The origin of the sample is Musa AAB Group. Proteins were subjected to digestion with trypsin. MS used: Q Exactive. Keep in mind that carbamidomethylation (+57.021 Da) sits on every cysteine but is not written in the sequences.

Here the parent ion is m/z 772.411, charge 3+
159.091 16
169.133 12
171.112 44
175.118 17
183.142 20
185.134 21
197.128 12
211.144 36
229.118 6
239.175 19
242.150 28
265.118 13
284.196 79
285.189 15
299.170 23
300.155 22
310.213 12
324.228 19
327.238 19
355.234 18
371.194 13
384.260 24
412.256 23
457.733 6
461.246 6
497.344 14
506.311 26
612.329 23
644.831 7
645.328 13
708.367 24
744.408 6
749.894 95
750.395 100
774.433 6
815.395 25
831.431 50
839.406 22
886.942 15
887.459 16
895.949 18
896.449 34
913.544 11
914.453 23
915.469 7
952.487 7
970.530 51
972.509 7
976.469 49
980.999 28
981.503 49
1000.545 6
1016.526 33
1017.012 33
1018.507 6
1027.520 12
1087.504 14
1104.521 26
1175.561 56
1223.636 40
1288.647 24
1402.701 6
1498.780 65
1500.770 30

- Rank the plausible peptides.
  GLIAGIEYPLLAQHMSDFLAR
Chance of being right: 99%

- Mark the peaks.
  750.40 = y13²⁺ M+1 | 749.89 = y13²⁺ | 284.20 = b3 | 1498.78 = y13 | 1175.56 = y10 | 831.43 = y14²⁺ | 981.50 = y17²⁺ M+1 | 976.47 = y8 | 171.11 = b2 | 211.14 = internal-PL | 896.45 = b17-H2O²⁺ | 1016.53 = y18²⁺ | 981.00 = y17²⁺ | 242.15 = internal-IAG | 1104.52 = y9 | 506.31 = y4 | 1288.65 = y11 | 384.26 = a5 | 708.37 = y6 | 412.26 = b5 | 300.16 = internal-GIE | 839.41 = y7 | 327.24 = a4 | 324.23 = internal-PLL | 355.23 = b4 | 895.95 = y15²⁺ | 175.12 = y1 | 886.94 = y15-H2O²⁺ | 1087.50 = y9-NH3 | 371.19 = internal-AGIE | 644.83 = y11²⁺ | 952.49 = y16²⁺

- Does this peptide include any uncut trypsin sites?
  None were missed.